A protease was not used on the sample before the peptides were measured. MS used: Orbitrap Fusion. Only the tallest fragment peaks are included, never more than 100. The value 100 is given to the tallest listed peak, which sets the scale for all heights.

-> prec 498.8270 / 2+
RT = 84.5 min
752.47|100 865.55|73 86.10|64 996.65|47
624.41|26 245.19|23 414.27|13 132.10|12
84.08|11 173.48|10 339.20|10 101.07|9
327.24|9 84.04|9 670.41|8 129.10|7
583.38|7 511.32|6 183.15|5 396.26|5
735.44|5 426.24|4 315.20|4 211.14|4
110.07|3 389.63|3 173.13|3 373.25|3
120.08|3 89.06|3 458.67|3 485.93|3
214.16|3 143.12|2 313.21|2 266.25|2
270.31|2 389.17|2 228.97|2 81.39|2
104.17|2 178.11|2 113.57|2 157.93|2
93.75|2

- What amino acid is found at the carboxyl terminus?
  Leucine or isoleucine (L/I).

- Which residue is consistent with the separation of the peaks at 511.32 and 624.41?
  The two peaks differ by 113.09; this matches leucine or isoleucine (L/I), residue mass 113.08.

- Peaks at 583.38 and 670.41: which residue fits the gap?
  The gap amounts to 87.03; the matching residue is serine (S) at residue mass 87.03.

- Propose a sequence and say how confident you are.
  KVVSPLQLL
Reliability: high, 99%

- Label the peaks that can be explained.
  84.04 Imm-Q-17; 84.08 Imm-K-17; 86.10 Imm-L/I; 101.07 Imm-Q; 132.10 y1; 211.14 b2-17; 245.19 y2; 327.24 b3; 339.20 PLQ internal; 373.25 y3; 396.26 b4-18; 414.27 b4; 426.24 SPLQ internal; 511.32 b5; 583.38 y5; 624.41 b6; 670.41 y6; 735.44 b7-17; 752.47 b7; 865.55 b8; 996.65 parent